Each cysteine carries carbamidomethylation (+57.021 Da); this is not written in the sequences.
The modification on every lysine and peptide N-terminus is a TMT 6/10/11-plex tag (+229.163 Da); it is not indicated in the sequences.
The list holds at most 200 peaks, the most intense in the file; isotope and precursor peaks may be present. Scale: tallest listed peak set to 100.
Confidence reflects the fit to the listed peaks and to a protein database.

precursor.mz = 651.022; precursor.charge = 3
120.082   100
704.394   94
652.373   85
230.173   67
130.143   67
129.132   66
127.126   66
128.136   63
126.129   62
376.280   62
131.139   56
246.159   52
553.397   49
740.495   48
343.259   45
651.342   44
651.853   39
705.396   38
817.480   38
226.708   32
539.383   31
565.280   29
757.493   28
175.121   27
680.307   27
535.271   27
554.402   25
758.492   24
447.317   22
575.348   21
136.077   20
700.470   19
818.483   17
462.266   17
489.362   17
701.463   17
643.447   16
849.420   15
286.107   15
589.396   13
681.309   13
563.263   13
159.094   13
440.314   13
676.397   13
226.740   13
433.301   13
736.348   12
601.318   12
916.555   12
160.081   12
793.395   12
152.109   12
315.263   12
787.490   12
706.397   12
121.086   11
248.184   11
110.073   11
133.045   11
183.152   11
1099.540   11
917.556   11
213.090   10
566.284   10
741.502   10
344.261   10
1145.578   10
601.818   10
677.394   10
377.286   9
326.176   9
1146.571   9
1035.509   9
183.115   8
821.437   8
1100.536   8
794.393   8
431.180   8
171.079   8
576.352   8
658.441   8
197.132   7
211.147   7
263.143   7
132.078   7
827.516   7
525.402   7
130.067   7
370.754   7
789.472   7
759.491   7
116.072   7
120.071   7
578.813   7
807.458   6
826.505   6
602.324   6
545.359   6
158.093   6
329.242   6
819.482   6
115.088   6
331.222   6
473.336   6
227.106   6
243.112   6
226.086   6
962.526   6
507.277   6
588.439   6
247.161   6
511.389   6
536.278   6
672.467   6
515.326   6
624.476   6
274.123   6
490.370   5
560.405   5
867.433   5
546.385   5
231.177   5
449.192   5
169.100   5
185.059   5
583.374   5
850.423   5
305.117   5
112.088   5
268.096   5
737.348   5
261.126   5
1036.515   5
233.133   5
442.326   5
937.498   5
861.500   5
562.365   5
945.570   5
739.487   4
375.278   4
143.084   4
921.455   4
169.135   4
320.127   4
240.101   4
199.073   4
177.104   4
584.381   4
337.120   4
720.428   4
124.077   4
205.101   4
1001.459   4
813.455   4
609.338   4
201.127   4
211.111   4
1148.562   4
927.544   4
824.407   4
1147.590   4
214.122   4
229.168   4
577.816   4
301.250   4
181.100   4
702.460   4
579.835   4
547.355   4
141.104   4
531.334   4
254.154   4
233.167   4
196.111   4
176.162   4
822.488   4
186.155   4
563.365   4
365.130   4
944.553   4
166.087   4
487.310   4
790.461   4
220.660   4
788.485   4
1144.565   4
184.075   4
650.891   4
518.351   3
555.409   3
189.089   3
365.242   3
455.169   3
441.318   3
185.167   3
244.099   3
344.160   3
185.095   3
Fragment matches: 175.121 = y1 | 246.159 = y2 | 181.100 = y3²⁺ | 565.280 = y5 | 680.307 = y6 | 793.395 = y7 | 921.455 = y8 | 1035.509 = y9 | 331.222 = b1 | 462.266 = b2 | 575.348 = b3 | 704.394 = b4 | 817.480 = b5 | 916.555 = b6 | 158.093 = y1-NH3 | 344.160 = y3-NH3 | 547.355 = a3 | 676.397 = a4 | 320.127 = internal-DGF | 112.088 = immonium R-NH3 | 120.082 = immonium F | 230.173 = whole tag | 126.129 = tag reporter | 127.126 = tag reporter | 128.136 = tag reporter | 129.132 = tag reporter | 130.143 = tag reporter | 131.139 = tag reporter | 121.086 = immonium F iso1 | 231.177 = whole tag iso1 | 247.161 = y2 iso1 | 566.284 = y5 iso1 | 576.352 = b3 iso1 | 677.394 = a4 iso1 | 681.309 = y6 iso1 | 705.396 = b4 iso1 | 706.397 = b4 iso2 | 794.393 = y7 iso1 | 818.483 = b5 iso1 | 819.482 = b5 iso2 | 917.556 = b6 iso1 | 1036.515 = y9 iso1
Call: TMLEIVNQLDGFDAR
Estimated confidence: firm, 99%
Calculated monoisotopic mass: 1950.0084 Da
Explained intensity: 42%
Backbone bonds with an ion: 13 of 14
Source protein: 26S proteasome regulatory subunit 7 homolog A (RPT1A, Q9SSB5)
Species: Arabidopsis thaliana
Neutral mass: 1950.044 Da
Order not fixed by the main ion series: G11-F12

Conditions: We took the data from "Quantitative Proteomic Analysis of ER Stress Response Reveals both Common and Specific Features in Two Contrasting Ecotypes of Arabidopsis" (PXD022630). In terms of species, the sample is from Arabidopsis thaliana. Conditions of this sample: material: whole seedlings. Enzymatic digestion was performed using trypsin. Recorded with HCD fragmentation (instrument: Q Exactive).